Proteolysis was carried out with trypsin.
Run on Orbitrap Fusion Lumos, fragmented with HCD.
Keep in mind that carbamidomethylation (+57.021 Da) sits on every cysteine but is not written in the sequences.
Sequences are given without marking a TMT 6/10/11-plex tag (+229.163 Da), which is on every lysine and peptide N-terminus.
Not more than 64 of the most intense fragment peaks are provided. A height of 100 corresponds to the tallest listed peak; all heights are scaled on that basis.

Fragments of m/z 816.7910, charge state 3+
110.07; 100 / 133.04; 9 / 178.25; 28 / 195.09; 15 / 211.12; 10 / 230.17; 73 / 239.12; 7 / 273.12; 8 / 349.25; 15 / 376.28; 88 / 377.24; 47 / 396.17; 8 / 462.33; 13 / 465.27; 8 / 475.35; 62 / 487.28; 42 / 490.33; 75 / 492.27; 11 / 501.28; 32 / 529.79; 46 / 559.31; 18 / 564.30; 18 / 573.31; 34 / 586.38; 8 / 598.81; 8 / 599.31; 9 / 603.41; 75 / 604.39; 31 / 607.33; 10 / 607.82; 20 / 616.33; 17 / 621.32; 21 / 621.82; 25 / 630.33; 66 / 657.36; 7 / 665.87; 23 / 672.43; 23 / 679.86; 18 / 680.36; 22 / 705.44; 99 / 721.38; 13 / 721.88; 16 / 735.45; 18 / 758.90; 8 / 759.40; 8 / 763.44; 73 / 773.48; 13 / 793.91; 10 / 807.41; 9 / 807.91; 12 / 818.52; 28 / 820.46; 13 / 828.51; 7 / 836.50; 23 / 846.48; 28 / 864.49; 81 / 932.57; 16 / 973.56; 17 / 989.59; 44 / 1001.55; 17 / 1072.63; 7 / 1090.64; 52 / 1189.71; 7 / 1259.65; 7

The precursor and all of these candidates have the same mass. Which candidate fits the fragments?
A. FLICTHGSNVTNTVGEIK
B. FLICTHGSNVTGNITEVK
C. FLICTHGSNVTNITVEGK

Choice B (FLICTHGSNVTGNITEVK). Per candidate, the matched b and y ions number 16 for A, 22 for B and 16 for C.

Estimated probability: 0.99
Ions assigned: [(110.07, "H immonium"), (133.04, "C(cam) immonium"), (195.09, "internal-HG"), (211.12, "internal-TH-CO"), (230.17, "intact tag"), (239.12, "internal-TH"), (273.12, "internal-TGN"), (349.25, "a1"), (376.28, "y1"), (377.24, "b1"), (396.17, "internal-HGSN"), (462.33, "a2"), (475.35, "y2"), (490.33, "b2"), (492.27, "b6-H2O++"), (501.28, "b6++"), (529.79, "b7++"), (564.30, "b8-H2O++"), (573.31, "b8++"), (586.38, "y3-H2O"), (603.41, "b3"), (604.39, "y3"), (621.32, "b9-H2O++"), (621.82, "b9-H2O++ 13C"), (630.33, "b9++"), (679.86, "b10++"), (680.36, "b10++ 13C"), (705.44, "y4"), (721.38, "b11-H2O++"), (721.88, "b11-H2O++ 13C"), (735.45, "a4"), (758.90, "b12++"), (759.40, "b12++ 13C"), (763.44, "b4"), (807.41, "b13-NH3++"), (807.91, "b13-NH3++ 13C"), (818.52, "y5"), (836.50, "a5"), (846.48, "b5-H2O"), (864.49, "b5"), (932.57, "y6"), (973.56, "a6"), (989.59, "y7"), (1001.55, "b6"), (1072.63, "y8-H2O"), (1090.64, "y8"), (1189.71, "y9"), (1259.65, "b9")]